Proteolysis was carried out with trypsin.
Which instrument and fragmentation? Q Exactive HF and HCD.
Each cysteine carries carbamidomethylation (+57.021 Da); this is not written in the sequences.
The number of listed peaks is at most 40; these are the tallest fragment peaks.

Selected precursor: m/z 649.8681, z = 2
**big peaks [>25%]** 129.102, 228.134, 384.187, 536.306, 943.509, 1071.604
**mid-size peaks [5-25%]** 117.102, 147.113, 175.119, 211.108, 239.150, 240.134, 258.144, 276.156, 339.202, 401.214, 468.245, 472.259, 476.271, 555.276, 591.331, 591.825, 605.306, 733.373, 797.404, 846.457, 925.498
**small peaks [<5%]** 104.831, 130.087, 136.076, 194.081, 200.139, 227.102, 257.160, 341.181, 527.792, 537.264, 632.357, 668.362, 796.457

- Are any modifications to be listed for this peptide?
  No.

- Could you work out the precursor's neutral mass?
  Neutral mass: 1297.722 Da; formula: (m/z − 1.00728) × 2.

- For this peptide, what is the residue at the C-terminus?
  Lysine, K.

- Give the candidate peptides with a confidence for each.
  VQKPLQESIEK
Match confidence: 0.99
Other candidates: none

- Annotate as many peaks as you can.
  129.10 (y1-H2O) | 130.09 (y1-NH3) | 147.11 (y1) | 200.14 (a2) | 211.11 (b2-NH3) | 228.13 (b2) | 257.16 (int QK) | 258.14 (y2-H2O) | 276.16 (y2) | 339.20 (b3-NH3) | 468.25 (int PLQE) | 472.26 (y8++) | 476.27 (y4) | 527.79 (y9-NH3++) | 536.31 (y9++) | 555.28 (int PLQES) | 591.33 (y10-H2O++) | 591.83 (y10-NH3++) | 668.36 (int PLQESI) | 733.37 (y6) | 846.46 (y7) | 925.50 (y8-H2O) | 943.51 (y8) | 1071.60 (y9)